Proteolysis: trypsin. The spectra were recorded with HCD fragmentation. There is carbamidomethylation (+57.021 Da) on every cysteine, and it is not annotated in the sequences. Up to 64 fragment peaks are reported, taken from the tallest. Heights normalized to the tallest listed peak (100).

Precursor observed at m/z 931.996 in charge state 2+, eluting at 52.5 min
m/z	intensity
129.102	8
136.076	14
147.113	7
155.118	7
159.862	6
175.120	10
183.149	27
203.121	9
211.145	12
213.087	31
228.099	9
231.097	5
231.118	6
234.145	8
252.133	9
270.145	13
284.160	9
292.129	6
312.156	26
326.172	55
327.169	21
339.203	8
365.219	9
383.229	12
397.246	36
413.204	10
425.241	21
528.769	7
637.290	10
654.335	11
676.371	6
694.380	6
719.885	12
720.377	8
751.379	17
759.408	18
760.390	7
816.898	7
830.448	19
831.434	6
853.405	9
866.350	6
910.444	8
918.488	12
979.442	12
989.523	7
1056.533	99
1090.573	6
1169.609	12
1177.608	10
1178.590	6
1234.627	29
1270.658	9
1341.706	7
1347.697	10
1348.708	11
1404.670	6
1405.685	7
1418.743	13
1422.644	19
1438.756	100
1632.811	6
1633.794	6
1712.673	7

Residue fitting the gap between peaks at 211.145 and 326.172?
Gap 115.027: aspartate (D), residue mass 115.027.

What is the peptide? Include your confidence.
LPDVPATLPEAPSGELTR - 0.99

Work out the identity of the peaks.
m/z 175.120: y1
m/z 183.149: a2
m/z 211.145: b2
m/z 213.087: PD internal
m/z 252.133: PAT-H2O internal
m/z 270.145: PAT internal
m/z 312.156: PDV internal
m/z 326.172: b3
m/z 383.229: PATL internal
m/z 397.246: a4
m/z 425.241: b4
m/z 528.769: y10^2
m/z 676.371: b7-H2O
m/z 694.380: b7
m/z 719.885: y14^2
m/z 759.408: y7
m/z 830.448: y8
m/z 1056.533: y10
m/z 1169.609: y11
m/z 1270.658: y12
m/z 1341.706: y13
m/z 1438.756: y14

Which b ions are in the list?
b2, b3, b4 and b7.

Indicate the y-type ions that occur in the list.
y1, y7, y8, y10, y11, y12, y13 and y14.

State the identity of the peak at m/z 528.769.
The signal at m/z 528.769 is annotated y10^2: the last 10 residues (PEAPSGELTR), charge 2+.